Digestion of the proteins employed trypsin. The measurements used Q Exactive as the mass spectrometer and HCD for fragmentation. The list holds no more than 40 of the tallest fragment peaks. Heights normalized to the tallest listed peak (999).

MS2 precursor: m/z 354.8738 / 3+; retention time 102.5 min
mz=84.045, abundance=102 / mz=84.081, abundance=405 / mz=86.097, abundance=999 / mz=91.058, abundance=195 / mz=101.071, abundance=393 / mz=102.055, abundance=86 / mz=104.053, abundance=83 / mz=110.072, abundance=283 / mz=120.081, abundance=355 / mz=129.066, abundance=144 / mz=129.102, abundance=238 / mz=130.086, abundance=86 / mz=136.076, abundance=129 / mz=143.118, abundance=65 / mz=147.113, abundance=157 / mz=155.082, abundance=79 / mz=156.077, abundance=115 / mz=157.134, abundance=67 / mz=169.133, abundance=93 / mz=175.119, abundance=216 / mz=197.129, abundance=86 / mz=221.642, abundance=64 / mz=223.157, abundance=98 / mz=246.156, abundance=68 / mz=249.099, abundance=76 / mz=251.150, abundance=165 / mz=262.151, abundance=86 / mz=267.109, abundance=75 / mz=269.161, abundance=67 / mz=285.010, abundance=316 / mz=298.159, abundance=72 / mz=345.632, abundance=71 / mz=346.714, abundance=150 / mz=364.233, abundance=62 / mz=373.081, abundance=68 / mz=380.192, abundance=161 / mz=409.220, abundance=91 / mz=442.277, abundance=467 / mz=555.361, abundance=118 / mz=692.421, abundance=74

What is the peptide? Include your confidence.
#1 GALEHLPVAR | 0.99

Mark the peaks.
175.119 y(1)+, 246.156 y(2)+, 442.277 y(4)+, 221.642 y(4)++, 555.361 y(5)+, 692.421 y(6)+, 346.714 y(6)++, 129.066 b(2)+, 101.071 a(2)+, 169.133 int(PV-CO), 197.129 int(PV), 223.157 int(HL-CO), 249.099 int(EH-H2O), 251.150 int(HL), 267.109 int(EH), 380.192 int(LEH), 84.045 imm(E-H2O), 86.097 imm(L/I), 102.055 imm(E), 110.072 imm(H)

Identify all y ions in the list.
y1, y2, y4, y5 and y6.

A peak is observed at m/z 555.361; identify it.
The annotation at m/z 555.361 is y(5)+, which stands for the last 5 residues (LPVAR), charge 1+.

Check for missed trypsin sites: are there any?
Zero.

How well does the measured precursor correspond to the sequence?
Compared with the calculated m/z (354.8733), the error amounts to +1.3 ppm.